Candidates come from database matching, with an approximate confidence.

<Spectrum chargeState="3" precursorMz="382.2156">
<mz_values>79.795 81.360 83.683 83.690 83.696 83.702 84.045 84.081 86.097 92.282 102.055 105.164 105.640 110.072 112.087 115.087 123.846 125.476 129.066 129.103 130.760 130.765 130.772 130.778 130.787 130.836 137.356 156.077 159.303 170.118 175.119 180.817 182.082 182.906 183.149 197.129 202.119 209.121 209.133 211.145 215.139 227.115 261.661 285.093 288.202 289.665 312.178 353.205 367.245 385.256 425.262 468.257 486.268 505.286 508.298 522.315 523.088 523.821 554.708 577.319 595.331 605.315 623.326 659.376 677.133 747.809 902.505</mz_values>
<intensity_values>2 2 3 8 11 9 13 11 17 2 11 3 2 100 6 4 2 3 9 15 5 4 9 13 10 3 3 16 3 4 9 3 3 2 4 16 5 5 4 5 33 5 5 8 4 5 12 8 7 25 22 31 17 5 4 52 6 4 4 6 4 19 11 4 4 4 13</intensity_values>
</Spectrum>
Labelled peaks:
156.077  y(1)
312.178  y(2)
425.262  y(3)
522.315  y(4)
261.661  y(4) 2+
659.376  y(5)
902.505  y(7)
508.298  y(8) 2+
486.268  b(4)
623.326  b(5)
505.286  y(4)-NH3
468.257  b(4)-H2O
605.315  b(5)-H2O
102.055  a(1)
215.139  a(2)
595.331  a(5)
183.149  int(PL-CO)
211.145  int(PL)
367.245  int(PLR)
84.045  imm. E-H2O
86.097  imm. L/I
110.072  imm. H
112.087  imm. R-NH3
Assignment: EISRHPLRH
Match probability: 99%
Elemental formula: C49H81N19O13
Precursor mass error: -1.0 ppm
Backbone bonds with an ion: 7 of 8
From protein: FHF complex subunit HOOK interacting protein 2A (FHIP2A, Q5W0V3)
Protein's organism: Homo sapiens
Precursor neutral mass: 1143.625 Da
Stretches of unproven order: S3-R4

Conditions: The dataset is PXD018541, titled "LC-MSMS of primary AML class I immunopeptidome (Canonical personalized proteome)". organism=Homo sapiens. Sample conditions: material: leukemic blasts; clinical group: acute myeloid leukemia; extract: MHC class I peptides. Which protease was used? None; the peptides were measured undigested. These spectra were measured on Q Exactive HF.